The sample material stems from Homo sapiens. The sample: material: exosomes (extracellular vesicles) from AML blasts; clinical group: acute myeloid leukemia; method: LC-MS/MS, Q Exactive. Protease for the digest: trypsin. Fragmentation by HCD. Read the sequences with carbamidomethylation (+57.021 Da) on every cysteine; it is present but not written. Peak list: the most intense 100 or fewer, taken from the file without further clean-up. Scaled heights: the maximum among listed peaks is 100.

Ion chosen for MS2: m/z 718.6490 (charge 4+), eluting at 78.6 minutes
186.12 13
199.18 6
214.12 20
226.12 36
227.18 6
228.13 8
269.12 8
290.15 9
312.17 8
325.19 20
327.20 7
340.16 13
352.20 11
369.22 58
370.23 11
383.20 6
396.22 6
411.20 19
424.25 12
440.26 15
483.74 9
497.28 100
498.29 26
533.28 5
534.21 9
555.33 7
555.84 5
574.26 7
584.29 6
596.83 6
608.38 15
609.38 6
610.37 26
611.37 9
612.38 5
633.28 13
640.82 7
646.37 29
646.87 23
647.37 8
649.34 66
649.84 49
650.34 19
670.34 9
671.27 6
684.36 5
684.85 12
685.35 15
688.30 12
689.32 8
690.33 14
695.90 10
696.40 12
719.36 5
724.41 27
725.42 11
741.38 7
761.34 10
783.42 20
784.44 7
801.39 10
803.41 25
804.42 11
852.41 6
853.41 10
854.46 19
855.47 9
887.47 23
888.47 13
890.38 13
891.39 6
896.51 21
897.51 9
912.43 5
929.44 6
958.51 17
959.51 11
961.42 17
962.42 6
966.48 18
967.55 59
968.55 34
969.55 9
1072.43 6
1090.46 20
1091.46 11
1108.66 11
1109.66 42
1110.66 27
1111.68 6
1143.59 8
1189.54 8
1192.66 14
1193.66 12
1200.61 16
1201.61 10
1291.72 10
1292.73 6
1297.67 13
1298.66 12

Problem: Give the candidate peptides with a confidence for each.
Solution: LLAEQEVLAPQVVLAPGGGAAYNLGAPPR
Est. probability: 0.99

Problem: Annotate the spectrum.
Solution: 497.28 y5; 649.34 y14++; 967.55 b9; 369.22 y3; 649.84 y14++ isotope; 226.12 internal PQ; 968.55 b9 isotope; 724.41 y7; 498.29 y5 isotope; 610.37 y6; 887.47 y8; 896.51 b8; 325.19 internal PQV; 783.42 b7; 411.20 internal PGGGAA; 650.34 y14++ 2nd isotope; 958.51 y9; 1200.61 y13; 685.35 y15++ isotope; 608.38 internal PQVVLA; 440.26 y4; 1192.66 b11; 1297.67 y14; 340.16 internal PGGGA; 888.47 y8 isotope; 684.85 y15++; 424.25 internal PQVV; 1193.66 b11 isotope; 725.42 y7 isotope; 370.23 y3 isotope; 959.51 y9 isotope; 352.20 y3-NH3; 1201.61 y13 isotope; 1291.72 b12; 897.51 b8 isotope; 969.55 b9 2nd isotope; 611.37 y6 isotope; 269.12 internal PGGG; 228.13 internal QV; 1143.59 y12; 327.20 internal QVV; 640.82 y14-NH3++; 1292.73 b12 isotope; 227.18 b2; 609.38 internal PQVVLA isotope; 199.18 a2; 612.38 y6 2nd isotope; 684.36 b6

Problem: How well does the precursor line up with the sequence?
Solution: The calculated m/z comes out at 718.6486, for an error of +0.5 ppm.

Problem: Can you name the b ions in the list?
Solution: b2, b6, b7, b8, b9, b11 and b12.